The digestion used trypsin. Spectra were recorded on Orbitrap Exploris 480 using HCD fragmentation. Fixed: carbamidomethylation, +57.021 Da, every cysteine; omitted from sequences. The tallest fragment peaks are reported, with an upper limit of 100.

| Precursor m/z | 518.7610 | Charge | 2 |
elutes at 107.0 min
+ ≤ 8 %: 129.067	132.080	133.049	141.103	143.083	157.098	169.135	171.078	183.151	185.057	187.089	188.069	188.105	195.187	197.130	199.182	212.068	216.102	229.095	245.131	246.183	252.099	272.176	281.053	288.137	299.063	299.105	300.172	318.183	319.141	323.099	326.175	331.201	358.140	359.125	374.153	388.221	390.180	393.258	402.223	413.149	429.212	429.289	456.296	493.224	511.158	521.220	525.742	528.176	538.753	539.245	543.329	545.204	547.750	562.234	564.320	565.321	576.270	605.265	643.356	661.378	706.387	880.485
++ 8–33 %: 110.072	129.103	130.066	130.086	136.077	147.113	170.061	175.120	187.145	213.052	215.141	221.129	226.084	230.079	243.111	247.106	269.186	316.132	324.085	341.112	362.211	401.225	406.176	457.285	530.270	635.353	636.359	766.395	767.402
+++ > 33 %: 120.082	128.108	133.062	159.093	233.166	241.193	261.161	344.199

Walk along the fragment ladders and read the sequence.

The precursor sits at m/z 518.7610 with charge 2+, so the neutral mass is 1035.507 Da.

We read the y series from the C-terminus, starting from water plus a proton (19.018):
y1 133.062: +114.044 = N
y2 247.106: +114.044 = N
y4 562.234: +315.128 = a gap that could be E + W
Gap from the last y ion to MH+: 474.28 = a gap, left open

In the b series, reading runs from the N-terminus and begins at a proton (1.007):
b2 261.161: +260.154 = a gap that could be F + L/I
b3 362.211: +101.050 = T
b5 661.378: +299.167 = a gap that could be L/I + W
Subtracting water and the last b ion from MH+: 357.13 = a gap, left open

b 362.211 plus y 562.234 differs from the neutral mass plus two protons by 113.08 = L/I
b 661.378 plus y 562.234 differs from the neutral mass plus two protons by 186.09 = W
b 661.378 plus y 247.106 differs from the neutral mass plus two protons by 129.04 = E

Result: [gap 260.154]TLWENN, incomplete where a mass is shown. Leu and Ile weigh the same, so both are written L.

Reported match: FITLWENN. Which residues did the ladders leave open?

260.154 Da is FI, whose residues add up to 260.152.
Total: 1035.503 Da calculated, 1035.507 Da from the precursor.

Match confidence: 99%
Assigned peaks: 120.082 (F immonium), 133.062 (y1), 159.093 (W immonium), 229.095 (y2-18), 230.079 (y2-17), 233.166 (a2), 247.106 (y2), 261.161 (b2), 344.199 (b3-18), 358.140 (y3-18), 359.125 (y3-17), 362.211 (b3), 401.225 (int(TLW)), 457.285 (b4-18), 545.204 (y4-17), 562.234 (y4), 661.378 (b5)